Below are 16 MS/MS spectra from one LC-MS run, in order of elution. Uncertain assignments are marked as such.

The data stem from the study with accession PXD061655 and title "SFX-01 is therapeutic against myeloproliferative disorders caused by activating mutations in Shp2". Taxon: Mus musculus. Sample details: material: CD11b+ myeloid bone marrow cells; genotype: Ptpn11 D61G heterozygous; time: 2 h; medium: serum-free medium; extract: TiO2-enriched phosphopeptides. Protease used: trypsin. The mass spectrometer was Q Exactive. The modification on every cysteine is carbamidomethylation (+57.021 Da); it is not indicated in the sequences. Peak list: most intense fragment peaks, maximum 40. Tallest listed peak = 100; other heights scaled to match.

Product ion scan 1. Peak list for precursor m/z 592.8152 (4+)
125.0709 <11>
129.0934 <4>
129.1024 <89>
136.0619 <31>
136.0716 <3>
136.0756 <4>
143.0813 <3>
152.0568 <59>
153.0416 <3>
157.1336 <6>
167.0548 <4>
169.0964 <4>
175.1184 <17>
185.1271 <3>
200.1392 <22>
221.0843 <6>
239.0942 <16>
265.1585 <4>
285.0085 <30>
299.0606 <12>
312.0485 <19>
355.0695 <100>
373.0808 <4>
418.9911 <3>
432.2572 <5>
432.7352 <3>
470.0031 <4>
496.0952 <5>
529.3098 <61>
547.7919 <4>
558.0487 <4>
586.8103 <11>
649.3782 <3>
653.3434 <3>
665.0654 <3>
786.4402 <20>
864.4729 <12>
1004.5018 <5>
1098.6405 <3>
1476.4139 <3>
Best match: IAKPIRPGQHPAAS[+79.9663]PTHPGTVR
Est. probability: 90%
Could also be: nothing close
Share of listed intensity explained: 21%
Neutral mass: 2367.232 Da
Specificity: one end was not made by the enzyme
What each peak is:
m/z 175.12: y1 +R
m/z 432.26: y4 +GTV
m/z 529.31: y5 +P
m/z 265.16: y5^2
m/z 864.47: y8 +PTH
m/z 432.74: y8^2
m/z 185.13: b2 +IA
m/z 1098.64: b10
m/z 586.81: y12-H3PO4^2
m/z 157.13: a2
m/z 649.38: int(PIRPGQ)

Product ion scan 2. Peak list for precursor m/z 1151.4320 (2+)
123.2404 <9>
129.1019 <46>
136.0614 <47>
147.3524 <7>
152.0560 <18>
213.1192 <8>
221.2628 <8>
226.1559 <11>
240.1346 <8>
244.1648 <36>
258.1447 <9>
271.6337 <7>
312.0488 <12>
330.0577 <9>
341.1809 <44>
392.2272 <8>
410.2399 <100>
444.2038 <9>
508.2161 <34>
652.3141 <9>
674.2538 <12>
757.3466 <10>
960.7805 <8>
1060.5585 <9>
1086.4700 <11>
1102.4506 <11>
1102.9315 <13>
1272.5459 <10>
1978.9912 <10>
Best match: KEADDDEEADDDVSEMPS[+79.9663]PK
Est. probability: 90%
Could also be: nothing close
Share of listed intensity explained: 58%
Neutral mass: 2300.849 Da
Specificity: one end was not made by the enzyme
What each peak is:
m/z 244.16: y2 +PK
m/z 508.22: y4 +PS[+79.9663]
m/z 258.14: b2 +KE
m/z 444.20: b4 +AD
m/z 674.25: b6 +DD
m/z 129.10: y1-H2O
m/z 226.16: y2-H2O
m/z 410.24: y4-H3PO4
m/z 757.35: y7-H3PO4
m/z 1086.47: y10-H3PO4
m/z 1272.55: y12-H3PO4
m/z 240.13: b2-H2O
m/z 1102.45: precursor-H3PO4^2

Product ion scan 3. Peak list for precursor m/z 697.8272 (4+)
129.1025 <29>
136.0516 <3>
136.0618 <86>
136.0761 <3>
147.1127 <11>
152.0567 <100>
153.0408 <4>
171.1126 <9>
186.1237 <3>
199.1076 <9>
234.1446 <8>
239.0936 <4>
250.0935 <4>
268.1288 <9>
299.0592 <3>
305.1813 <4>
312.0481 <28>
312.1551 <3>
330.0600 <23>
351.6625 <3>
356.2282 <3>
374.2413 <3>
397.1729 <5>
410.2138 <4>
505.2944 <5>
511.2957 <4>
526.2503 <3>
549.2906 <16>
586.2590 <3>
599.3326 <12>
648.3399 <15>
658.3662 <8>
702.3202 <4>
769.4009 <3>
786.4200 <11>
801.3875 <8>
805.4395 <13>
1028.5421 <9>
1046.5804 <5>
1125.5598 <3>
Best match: SKGHYEVTGS[+79.9663]DDEAGKLQGSGVSLASK at M+1
Est. probability: 60%
Could also be: SKGHYEVT[+79.9663]GSDDEAGKLQGSGVSLASK at M+1 - 25%
The site of the modification is ambiguous.
Neutral mass: 2787.280 Da (M+1 peak)
What each peak is (top candidate):
m/z 147.11: y1 +K
m/z 234.14: y2 +S
m/z 305.18: y3 +A
m/z 505.29: y5 +SL
m/z 805.44: y9
m/z 1046.58: y11 +LQ
m/z 410.21: b4
m/z 702.32: b6 +YE
m/z 351.66: b6^2
m/z 801.39: b7 +V
m/z 129.10: y1-H2O
m/z 199.11: b2-NH3
m/z 136.08: Imm-Y

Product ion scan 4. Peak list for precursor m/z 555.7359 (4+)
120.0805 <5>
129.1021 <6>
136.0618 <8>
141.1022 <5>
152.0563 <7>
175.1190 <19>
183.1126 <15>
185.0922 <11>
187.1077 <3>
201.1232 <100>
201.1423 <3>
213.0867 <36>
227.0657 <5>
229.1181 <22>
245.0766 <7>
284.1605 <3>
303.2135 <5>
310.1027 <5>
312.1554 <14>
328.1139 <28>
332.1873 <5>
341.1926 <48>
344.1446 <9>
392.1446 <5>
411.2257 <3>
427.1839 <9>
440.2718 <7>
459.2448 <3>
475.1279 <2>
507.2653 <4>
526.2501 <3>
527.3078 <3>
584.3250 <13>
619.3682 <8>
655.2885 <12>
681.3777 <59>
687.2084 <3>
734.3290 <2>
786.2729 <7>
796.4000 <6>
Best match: DLDPDVVT[+79.9663]EDEDDPGSHKR at M+1
Est. probability: 99%
Could also be: nothing close
Share of listed intensity explained: 83%
Neutral mass: 2218.914 Da (M+1 peak)
What each peak is:
m/z 175.12: y1 +R
m/z 303.21: y2 +K
m/z 440.27: y3 +H
m/z 527.31: y4 +S
m/z 584.33: y5 +G
m/z 681.38: y6 +P
m/z 341.19: y6^2
m/z 796.40: y7 +D
m/z 229.12: b2 +DL
m/z 344.14: b3 +D
m/z 655.29: b6 +PDV
m/z 332.19: y6-H2O^2
m/z 201.12: a2
m/z 185.09: int(DP-CO)
m/z 213.09: int(DP)
m/z 227.07: int(ED-H2O)
m/z 245.08: int(ED)
m/z 312.16: int(PDV)
m/z 328.11: int(DPD)
m/z 411.23: int(PDVV)
m/z 427.18: int(DPDV)
m/z 475.13: int(DEDD)
m/z 507.27: int(PGSHK)

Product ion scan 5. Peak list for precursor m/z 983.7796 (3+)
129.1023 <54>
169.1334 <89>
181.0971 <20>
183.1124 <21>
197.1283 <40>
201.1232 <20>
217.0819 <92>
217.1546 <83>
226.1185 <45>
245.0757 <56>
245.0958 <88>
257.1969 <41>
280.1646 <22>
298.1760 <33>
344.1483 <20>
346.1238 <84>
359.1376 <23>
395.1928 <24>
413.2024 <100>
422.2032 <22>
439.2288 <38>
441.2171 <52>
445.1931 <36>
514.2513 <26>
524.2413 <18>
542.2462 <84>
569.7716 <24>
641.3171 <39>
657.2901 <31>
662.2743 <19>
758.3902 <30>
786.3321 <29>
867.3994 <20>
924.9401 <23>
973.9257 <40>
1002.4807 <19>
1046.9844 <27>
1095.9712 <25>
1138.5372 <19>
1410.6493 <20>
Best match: KKPS[+79.9663]EGEEEAASAGGPQVNPM[+15.9949]PVTDEVV at M+1
Est. probability: 85%
Could also be: KKPSEGEEEAAS[+79.9663]AGGPQVNPM[+15.9949]PVTDEVV at M+1 - 5%
The site of the modification is ambiguous.
Share of listed intensity explained: 61%
Neutral mass: 2948.317 Da (M+1 peak)
What each peak is (top candidate):
m/z 217.15: y2 +VV
m/z 758.39: y7
m/z 1002.48: y9 +PM[+15.9949]
m/z 257.20: b2 +KK
m/z 129.10: b2^2
m/z 662.27: b12^2
m/z 973.93: b19^2
m/z 1095.97: b21^2 +PM[+15.9949]
m/z 1138.54: b11-H3PO4
m/z 569.77: b11-H3PO4^2
m/z 1410.65: b15-H3PO4
m/z 924.94: b19-H3PO4^2
m/z 1046.98: b21-H3PO4^2
m/z 280.16: int(PVT-H2O)
m/z 298.18: int(PVT)
m/z 346.12: int(TDE)
m/z 359.14: int(NPM[+15.9949])
m/z 413.20: int(PVTD)
m/z 439.23: int(PQVN)
m/z 441.22: int(PM[+15.9949]PV)
m/z 445.19: int(VTDE)
m/z 542.25: int(PVTDE)
m/z 641.32: int(PVTDEV)
m/z 657.29: int(PM[+15.9949]PVTD)

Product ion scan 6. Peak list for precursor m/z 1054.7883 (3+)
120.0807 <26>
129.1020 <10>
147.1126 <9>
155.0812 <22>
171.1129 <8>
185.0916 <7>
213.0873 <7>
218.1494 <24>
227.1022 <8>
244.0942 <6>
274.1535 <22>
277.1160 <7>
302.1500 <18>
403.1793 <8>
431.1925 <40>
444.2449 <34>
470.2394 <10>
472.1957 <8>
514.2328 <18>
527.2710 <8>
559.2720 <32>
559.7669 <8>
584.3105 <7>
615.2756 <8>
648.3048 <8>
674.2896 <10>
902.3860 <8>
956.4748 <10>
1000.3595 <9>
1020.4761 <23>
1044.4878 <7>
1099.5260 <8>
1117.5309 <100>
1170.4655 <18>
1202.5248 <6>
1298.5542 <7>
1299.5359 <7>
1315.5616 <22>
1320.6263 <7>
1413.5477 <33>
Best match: RMDS[+79.9663]SNTQGIENPGFETTPPFQGM[+15.9949]PEAK
Est. probability: 50%
Could also be: RMDSS[+79.9663]NTQGIENPGFETTPPFQGM[+15.9949]PEAK - 30%; RMDSSNT[+79.9663]QGIENPGFETTPPFQGM[+15.9949]PEAK - 10%
The site of the modification is ambiguous.
Neutral mass: 3161.343 Da
What each peak is (top candidate):
m/z 147.11: y1 +K
m/z 218.15: y2 +A
m/z 444.24: y4 +PE
m/z 648.30: y6 +GM[+15.9949]
m/z 1020.48: y9 +PFQ
m/z 1117.53: y10 +P
m/z 559.27: y10^2
m/z 403.18: b3 +RMD
m/z 1000.36: b8
m/z 1170.47: b10 +GI
m/z 1413.55: b12 +EN
m/z 129.10: y1-H2O
m/z 1099.53: y10-H2O
m/z 527.27: y10-CH4SO^2
m/z 1044.49: y19-H2O^2
m/z 472.20: b4-H3PO4
m/z 902.39: b8-H3PO4
m/z 1315.56: b12-H3PO4
m/z 155.08: int(PG)
m/z 171.11: int(GI)
m/z 227.10: int(PE)
m/z 244.09: int(EN)
m/z 277.12: int(FE)
m/z 302.15: int(PGF)
m/z 431.19: int(PGFE)
m/z 470.24: int(PPFQ)
m/z 120.08: Imm-F

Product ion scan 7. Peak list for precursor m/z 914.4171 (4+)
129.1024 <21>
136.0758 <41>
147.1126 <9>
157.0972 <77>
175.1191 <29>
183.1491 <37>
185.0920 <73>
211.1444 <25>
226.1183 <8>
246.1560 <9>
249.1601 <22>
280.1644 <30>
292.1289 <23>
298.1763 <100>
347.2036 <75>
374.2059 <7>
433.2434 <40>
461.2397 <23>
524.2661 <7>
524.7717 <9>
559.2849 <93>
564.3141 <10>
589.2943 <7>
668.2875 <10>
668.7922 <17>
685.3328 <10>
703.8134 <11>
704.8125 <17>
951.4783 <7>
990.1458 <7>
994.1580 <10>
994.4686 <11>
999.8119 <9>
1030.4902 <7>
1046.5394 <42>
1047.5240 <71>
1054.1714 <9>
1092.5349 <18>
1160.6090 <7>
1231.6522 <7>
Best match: SPLYQECLLAEAEGRPLREPGSS[+79.9663]HLGS[+79.9663]PDTAR at M+1
Est. probability: 55%
Could also be: SPLYQECLLAEAEGRPLREPGS[+79.9663]SHLGS[+79.9663]PDTAR at M+1 - 35%
The site of the modification is ambiguous.
Neutral mass: 3653.639 Da (M+1 peak)
What each peak is (top candidate):
m/z 175.12: y1 +R
m/z 246.16: y2 +A
m/z 347.20: y3 +T
m/z 559.28: y5 +PD
m/z 185.09: b2 +SP
m/z 298.18: b3 +L
m/z 461.24: b4 +Y
m/z 589.29: b5 +Q
m/z 685.33: y7-H3PO4
m/z 280.16: b3-H2O
m/z 157.10: a2
m/z 433.24: a4
m/z 183.15: int(PL-CO)
m/z 211.14: int(PL)
m/z 292.13: int(YQ)
m/z 374.21: int(PLY)
m/z 136.08: Imm-Y

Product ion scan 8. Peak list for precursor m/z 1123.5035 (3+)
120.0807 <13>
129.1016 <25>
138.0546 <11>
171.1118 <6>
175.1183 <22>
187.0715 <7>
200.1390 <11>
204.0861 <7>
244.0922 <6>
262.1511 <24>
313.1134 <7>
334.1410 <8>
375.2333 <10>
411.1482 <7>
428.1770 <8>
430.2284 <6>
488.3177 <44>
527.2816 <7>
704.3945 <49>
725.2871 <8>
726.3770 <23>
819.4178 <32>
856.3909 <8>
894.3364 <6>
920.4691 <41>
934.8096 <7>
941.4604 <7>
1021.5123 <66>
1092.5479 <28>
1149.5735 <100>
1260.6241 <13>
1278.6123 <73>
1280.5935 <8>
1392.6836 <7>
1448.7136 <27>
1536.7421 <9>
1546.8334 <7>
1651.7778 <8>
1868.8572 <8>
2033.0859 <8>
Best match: AKT[+79.9663]TQDVNTGEGSEFADSGIEGATTDTDLLSR at M+2
Est. probability: 50%
Could also be: AKTT[+79.9663]QDVNTGEGSEFADSGIEGATTDTDLLSR at M+2 - 45%
The site of the modification is ambiguous.
Neutral mass: 3367.489 Da (M+2 peak)
What each peak is (top candidate):
m/z 175.12: y1 +R
m/z 262.15: y2 +S
m/z 375.23: y3 +L
m/z 488.32: y4 +L
m/z 704.39: y6 +TD
m/z 819.42: y7 +D
m/z 920.47: y8 +T
m/z 1021.51: y9 +T
m/z 1092.55: y10 +A
m/z 1149.57: y11 +G
m/z 1278.61: y12 +E
m/z 1448.71: y14 +GI
m/z 200.14: b2 +AK
m/z 725.29: b6
m/z 726.38: b7-H3PO4
m/z 941.46: b9-H3PO4
m/z 171.11: int(GI)
m/z 187.07: int(GE)
m/z 244.09: int(QD)
m/z 334.14: int(FAD)
m/z 120.08: Imm-F

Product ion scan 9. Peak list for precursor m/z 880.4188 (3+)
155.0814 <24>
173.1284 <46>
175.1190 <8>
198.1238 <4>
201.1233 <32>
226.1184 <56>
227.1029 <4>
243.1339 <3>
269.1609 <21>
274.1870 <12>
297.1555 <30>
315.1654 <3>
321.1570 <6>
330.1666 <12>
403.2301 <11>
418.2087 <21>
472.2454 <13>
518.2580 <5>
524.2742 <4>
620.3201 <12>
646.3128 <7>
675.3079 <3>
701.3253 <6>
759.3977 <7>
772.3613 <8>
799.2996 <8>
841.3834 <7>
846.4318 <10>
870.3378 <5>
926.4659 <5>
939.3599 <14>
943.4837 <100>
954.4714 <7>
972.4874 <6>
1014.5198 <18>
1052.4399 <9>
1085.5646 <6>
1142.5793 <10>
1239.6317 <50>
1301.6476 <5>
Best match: SLEPPPGS[+79.9663]PGEASLPGAAPSLQDEVR at M+1
Est. probability: 80%
Could also be: SLEPPPGSPGEAS[+79.9663]LPGAAPSLQDEVR at M+1 - 20%
The site of the modification is ambiguous.
Neutral mass: 2638.235 Da (M+1 peak)
What each peak is (top candidate):
m/z 175.12: y1 +R
m/z 274.19: y2 +V
m/z 403.23: y3 +E
m/z 518.26: y4 +D
m/z 646.31: y5 +Q
m/z 759.40: y6 +L
m/z 846.43: y7 +S
m/z 943.48: y8 +P
m/z 472.25: y8^2
m/z 1014.52: y9 +A
m/z 1085.56: y10 +A
m/z 1142.58: y11 +G
m/z 1239.63: y12 +P
m/z 620.32: y12^2
m/z 201.12: b2 +SL
m/z 330.17: b3 +E
m/z 524.27: b5 +PP
m/z 926.47: y8-NH3
m/z 1301.65: b14-H3PO4
m/z 173.13: a2
m/z 155.08: int(PG)
m/z 226.12: int(PGA)
m/z 227.10: int(EP)
m/z 243.13: int(LE)
m/z 297.16: int(PGAA)

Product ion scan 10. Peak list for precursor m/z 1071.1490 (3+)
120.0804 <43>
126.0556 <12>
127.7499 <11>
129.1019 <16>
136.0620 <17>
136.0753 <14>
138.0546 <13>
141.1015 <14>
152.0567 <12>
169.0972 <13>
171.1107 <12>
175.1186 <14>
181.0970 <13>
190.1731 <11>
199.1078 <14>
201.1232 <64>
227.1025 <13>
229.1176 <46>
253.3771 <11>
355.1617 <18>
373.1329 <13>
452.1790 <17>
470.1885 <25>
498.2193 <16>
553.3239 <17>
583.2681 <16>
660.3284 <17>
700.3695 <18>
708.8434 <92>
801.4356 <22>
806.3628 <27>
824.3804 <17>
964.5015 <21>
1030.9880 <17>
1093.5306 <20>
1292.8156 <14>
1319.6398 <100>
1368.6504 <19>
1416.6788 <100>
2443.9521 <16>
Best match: VEPAGEDLGTT[+79.9663]PPTSDFPPEEYTFQHLR at M+1
Est. probability: 70%
Could also be: VEPAGEDLGT[+79.9663]TPPTSDFPPEEYTFQHLR at M+1 - 20%
The site of the modification is ambiguous.
Neutral mass: 3210.425 Da (M+1 peak)
What each peak is (top candidate):
m/z 175.12: y1 +R
m/z 553.32: y4 +QHL
m/z 801.44: y6 +TF
m/z 964.50: y7 +Y
m/z 1093.53: y8 +E
m/z 1319.64: y10 +PE
m/z 660.33: y10^2
m/z 1416.68: y11 +P
m/z 708.84: y11^2
m/z 1030.99: y17^2
m/z 229.12: b2 +VE
m/z 583.27: b6
m/z 201.12: a2
m/z 141.10: int(PA-CO)
m/z 169.10: int(PA)
m/z 171.11: int(LG)
m/z 181.10: int(PT-H2O)
m/z 199.11: int(PT)
m/z 227.10: int(EP)
m/z 355.16: int(EPAG)
m/z 373.13: int(AGED)
m/z 470.19: int(PAGED)
m/z 498.22: int(PPTSD)
m/z 120.08: Imm-F
m/z 136.08: Imm-Y

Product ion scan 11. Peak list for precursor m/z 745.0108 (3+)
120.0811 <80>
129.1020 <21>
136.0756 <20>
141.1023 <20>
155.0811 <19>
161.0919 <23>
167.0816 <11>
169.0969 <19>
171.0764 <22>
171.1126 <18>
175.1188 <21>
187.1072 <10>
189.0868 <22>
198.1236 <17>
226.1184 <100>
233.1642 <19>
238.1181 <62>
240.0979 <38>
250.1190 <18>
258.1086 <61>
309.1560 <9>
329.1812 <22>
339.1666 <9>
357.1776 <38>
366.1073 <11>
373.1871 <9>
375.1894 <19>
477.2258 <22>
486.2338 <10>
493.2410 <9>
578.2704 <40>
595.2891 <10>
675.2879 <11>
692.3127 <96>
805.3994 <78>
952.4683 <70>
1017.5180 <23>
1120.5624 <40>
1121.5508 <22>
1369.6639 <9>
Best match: TSSVFPQPTS[+79.9663]PAFLNTGNMR at M+1
Est. probability: 95%
Could also be: nothing close
Share of listed intensity explained: 73%
Neutral mass: 2232.011 Da (M+1 peak)
What each peak is:
m/z 175.12: y1 +R
m/z 477.23: y4 +GNM
m/z 578.27: y5 +T
m/z 692.31: y6 +N
m/z 805.40: y7 +L
m/z 952.47: y8 +F
m/z 1120.56: y10 +PA
m/z 189.09: b2 +TS
m/z 375.19: b4 +SV
m/z 675.29: y6-NH3
m/z 595.29: y11-H3PO4^2
m/z 171.08: b2-H2O
m/z 258.11: b3-H2O
m/z 357.18: b4-H2O
m/z 161.09: a2
m/z 141.10: int(PA-CO)
m/z 169.10: int(PA)
m/z 187.11: int(SV)
m/z 198.12: int(PQ-CO)
m/z 226.12: int(PQ)
m/z 329.18: int(LNT)
m/z 366.11: int(PTS[+79.9663])
m/z 373.19: int(FPQ)
m/z 120.08: Imm-F

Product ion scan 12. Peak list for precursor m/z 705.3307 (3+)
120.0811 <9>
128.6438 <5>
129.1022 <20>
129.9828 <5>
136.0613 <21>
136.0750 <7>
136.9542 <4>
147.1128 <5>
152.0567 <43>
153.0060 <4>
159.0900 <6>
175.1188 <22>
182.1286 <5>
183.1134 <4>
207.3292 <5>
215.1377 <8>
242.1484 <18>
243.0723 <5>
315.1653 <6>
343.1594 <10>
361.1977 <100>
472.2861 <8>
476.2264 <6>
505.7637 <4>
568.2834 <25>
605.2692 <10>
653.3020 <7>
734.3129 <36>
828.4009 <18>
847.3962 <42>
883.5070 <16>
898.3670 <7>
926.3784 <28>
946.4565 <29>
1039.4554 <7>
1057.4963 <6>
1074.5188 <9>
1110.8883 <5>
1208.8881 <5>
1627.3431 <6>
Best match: LDRNS[+79.9663]PYIQVLEEDWR at M+1
Est. probability: 99%
Could also be: nothing close
Share of listed intensity explained: 63%
Neutral mass: 2112.970 Da (M+1 peak)
What each peak is:
m/z 175.12: y1 +R
m/z 361.20: y2 +W
m/z 476.23: y3 +D
m/z 605.27: y4 +E
m/z 734.31: y5 +E
m/z 847.40: y6 +L
m/z 946.46: y7 +V
m/z 1074.52: y8 +Q
m/z 926.38: b7
m/z 1039.46: b8 +I
m/z 1057.50: y8-NH3
m/z 568.28: b5-H3PO4
m/z 828.40: b7-H3PO4
m/z 242.15: int(IQ)
m/z 136.08: Imm-Y
m/z 159.09: Imm-W

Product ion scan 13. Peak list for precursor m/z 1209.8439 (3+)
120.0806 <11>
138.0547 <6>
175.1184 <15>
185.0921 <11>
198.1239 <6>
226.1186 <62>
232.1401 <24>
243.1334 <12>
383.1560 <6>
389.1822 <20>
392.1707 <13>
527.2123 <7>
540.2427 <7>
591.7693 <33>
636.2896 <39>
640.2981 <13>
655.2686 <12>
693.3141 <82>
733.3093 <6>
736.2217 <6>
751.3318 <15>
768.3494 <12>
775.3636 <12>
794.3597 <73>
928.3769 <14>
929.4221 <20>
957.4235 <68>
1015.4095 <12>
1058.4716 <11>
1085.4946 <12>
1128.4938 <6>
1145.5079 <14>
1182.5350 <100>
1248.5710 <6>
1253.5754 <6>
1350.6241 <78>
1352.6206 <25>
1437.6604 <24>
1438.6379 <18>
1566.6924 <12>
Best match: QTSTGSELCS[+79.9663]PGPGSGSFLEESPAPQYTGPFCGR at M+2
Est. probability: 30%
Could also be: QTS[+79.9663]TGSELCSPGPGSGSFLEESPAPQYTGPFCGR at M+2 - 20%; QTSTGS[+79.9663]ELCSPGPGSGSFLEESPAPQYTGPFCGR at M+2 - 15%; QT[+79.9663]STGSELCSPGPGSGSFLEESPAPQYTGPFCGR at M+2 - 10%
The site of the modification is ambiguous.
Neutral mass: 3626.510 Da (M+2 peak)
What each peak is (top candidate):
m/z 175.12: y1 +R
m/z 232.14: y2 +G
m/z 392.17: y3 +C
m/z 636.29: y5 +PF
m/z 693.31: y6 +G
m/z 794.36: y7 +T
m/z 957.42: y8 +Y
m/z 1085.49: y9 +Q
m/z 1182.54: y10 +P
m/z 591.77: y10^2
m/z 1253.58: y11 +A
m/z 1350.62: y12 +P
m/z 1437.66: y13 +S
m/z 1566.69: y14 +E
m/z 185.09: int(SP)
m/z 198.12: int(PQ-CO)
m/z 226.12: int(PQ)
m/z 243.13: int(EL)
m/z 389.18: int(PQY)
m/z 120.08: Imm-F

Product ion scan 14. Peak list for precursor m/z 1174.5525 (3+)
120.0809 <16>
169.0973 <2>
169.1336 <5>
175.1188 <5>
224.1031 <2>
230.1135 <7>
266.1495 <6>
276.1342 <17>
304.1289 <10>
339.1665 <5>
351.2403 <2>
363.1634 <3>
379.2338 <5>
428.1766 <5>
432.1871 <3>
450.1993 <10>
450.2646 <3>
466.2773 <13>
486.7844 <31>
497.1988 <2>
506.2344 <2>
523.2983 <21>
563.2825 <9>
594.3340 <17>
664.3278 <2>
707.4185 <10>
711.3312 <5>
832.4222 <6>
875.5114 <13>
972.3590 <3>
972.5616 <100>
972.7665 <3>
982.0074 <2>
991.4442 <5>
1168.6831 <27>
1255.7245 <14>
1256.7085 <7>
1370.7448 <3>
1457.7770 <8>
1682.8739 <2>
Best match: SSFQITSVTTDYEGPGS[+79.9663]PGASDSPVPPALAGPPPR at M+2
Est. probability: 75%
Could also be: SSFQITS[+79.9663]VTTDYEGPGSPGASDSPVPPALAGPPPR at M+2 - 10%
The site of the modification is ambiguous.
Neutral mass: 3520.636 Da (M+2 peak)
What each peak is (top candidate):
m/z 175.12: y1 +R
m/z 466.28: y4 +PPP
m/z 523.30: y5 +G
m/z 594.33: y6 +A
m/z 707.42: y7 +L
m/z 875.51: y9 +PA
m/z 972.56: y10 +P
m/z 486.78: y10^2
m/z 1168.68: y12 +PV
m/z 1255.72: y13 +S
m/z 1370.74: y14 +D
m/z 1457.78: y15 +S
m/z 1682.87: y18 +PGA
m/z 450.20: b4
m/z 563.28: b5 +I
m/z 664.33: b6 +T
m/z 982.01: y22-H3PO4^2
m/z 304.13: b3-H2O
m/z 432.19: b4-H2O
m/z 832.42: b8-H2O
m/z 169.10: int(PA)
m/z 266.15: int(PPA)
m/z 276.13: int(FQ)
m/z 363.16: int(SFQ)
m/z 379.23: int(PPAL)
m/z 428.18: int(PGASD)
m/z 120.08: Imm-F

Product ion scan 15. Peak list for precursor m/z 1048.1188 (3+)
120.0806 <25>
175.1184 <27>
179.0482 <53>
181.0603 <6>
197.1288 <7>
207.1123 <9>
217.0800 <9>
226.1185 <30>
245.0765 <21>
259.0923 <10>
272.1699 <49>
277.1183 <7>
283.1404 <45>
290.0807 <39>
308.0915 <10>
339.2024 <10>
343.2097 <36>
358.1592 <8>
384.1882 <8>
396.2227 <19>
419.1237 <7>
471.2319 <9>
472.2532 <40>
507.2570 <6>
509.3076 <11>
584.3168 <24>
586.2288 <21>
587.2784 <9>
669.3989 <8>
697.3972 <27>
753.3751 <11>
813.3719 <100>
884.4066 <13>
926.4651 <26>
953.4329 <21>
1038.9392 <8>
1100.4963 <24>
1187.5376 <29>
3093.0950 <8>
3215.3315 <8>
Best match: DELGPQLLTPGQMGDSSESFS[+79.9663]APEDEAPR at M+2
Est. probability: 90%
Could also be: nothing close
Share of listed intensity explained: 66%
Neutral mass: 3141.335 Da (M+2 peak)
What each peak is:
m/z 175.12: y1 +R
m/z 272.17: y2 +P
m/z 343.21: y3 +A
m/z 472.25: y4 +E
m/z 587.28: y5 +D
m/z 813.37: y7 +PE
m/z 884.41: y8 +A
m/z 245.08: b2 +DE
m/z 358.16: b3 +L
m/z 753.38: b7
m/z 953.43: y9-H3PO4
m/z 1100.50: y10-H3PO4
m/z 1187.54: y11-H3PO4
m/z 217.08: a2
m/z 226.12: int(PQ)
m/z 283.14: int(GPQ)
m/z 339.20: int(PQL)
m/z 384.19: int(TPGQ)
m/z 396.22: int(LGPQ)
m/z 586.23: int(PGQMGD)
m/z 120.08: Imm-F

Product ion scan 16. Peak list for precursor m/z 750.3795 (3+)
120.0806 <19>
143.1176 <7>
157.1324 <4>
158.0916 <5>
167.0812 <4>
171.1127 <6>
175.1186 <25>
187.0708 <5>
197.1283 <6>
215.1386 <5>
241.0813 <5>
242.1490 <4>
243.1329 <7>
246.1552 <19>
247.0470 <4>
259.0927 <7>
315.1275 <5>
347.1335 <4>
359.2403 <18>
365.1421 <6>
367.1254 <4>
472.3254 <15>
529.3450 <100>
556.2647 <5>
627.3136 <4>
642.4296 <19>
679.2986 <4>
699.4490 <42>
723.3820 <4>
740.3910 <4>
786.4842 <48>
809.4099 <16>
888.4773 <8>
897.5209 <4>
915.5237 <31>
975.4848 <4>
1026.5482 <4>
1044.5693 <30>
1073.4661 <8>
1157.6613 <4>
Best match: LGAGEQALS[+79.9663]PSLEESGLGLLAR at M+1
Est. probability: 95%
Could also be: nothing close
Share of listed intensity explained: 87%
Neutral mass: 2248.117 Da (M+1 peak)
What each peak is:
m/z 175.12: y1 +R
m/z 246.16: y2 +A
m/z 359.24: y3 +L
m/z 472.33: y4 +L
m/z 529.35: y5 +G
m/z 642.43: y6 +L
m/z 699.45: y7 +G
m/z 786.48: y8 +S
m/z 915.52: y9 +E
m/z 1044.57: y10 +E
m/z 1157.66: y11 +L
m/z 975.48: y18^2
m/z 171.11: b2 +LG
m/z 242.15: b3 +A
m/z 556.26: b6 +GEQ
m/z 627.31: b7 +A
m/z 740.39: b8 +L
m/z 158.09: y1-NH3
m/z 897.52: y9-H2O
m/z 1026.55: y10-H2O
m/z 809.41: b9-H3PO4
m/z 1073.47: b11-H2O
m/z 143.12: a2
m/z 187.07: int(GE)
m/z 215.14: int(LE-CO)
m/z 241.08: int(EE-H2O)
m/z 243.13: int(LE)
m/z 259.09: int(EE)
m/z 315.13: int(GEQ)